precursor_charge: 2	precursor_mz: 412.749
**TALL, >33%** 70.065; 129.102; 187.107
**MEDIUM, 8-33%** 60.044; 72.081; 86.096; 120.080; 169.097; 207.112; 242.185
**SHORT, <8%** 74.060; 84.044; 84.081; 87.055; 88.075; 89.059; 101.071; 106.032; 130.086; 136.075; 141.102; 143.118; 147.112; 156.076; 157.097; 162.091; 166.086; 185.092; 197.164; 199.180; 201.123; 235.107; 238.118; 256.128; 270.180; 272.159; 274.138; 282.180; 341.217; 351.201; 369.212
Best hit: [Carbamidomethyl]-VLPALSPA, probability 85% or something else, probability 15%
Monoisotopic mass: 823.4804 Da | Explained intensity: 80% | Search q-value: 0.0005 | Residues whose order the peaks leave open: P3-L5, P7-A8
Annotated peaks: 187.11: y2; 70.07: imm(P); 129.10: a1; 242.19: a2; 86.10: imm(L/I); 169.10: y2-H2O; 72.08: imm(V); 60.04: imm(S); 282.18: internal-LPA; 270.18: b2; 185.09: internal-SP; 369.21: y4-H2O; 274.14: y3; 256.13: y3-H2O; 201.12: internal-LS; 157.10: b1; 272.16: internal-ALS

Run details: Protein cleavage by trypsin. Fragmentation mode: HCD.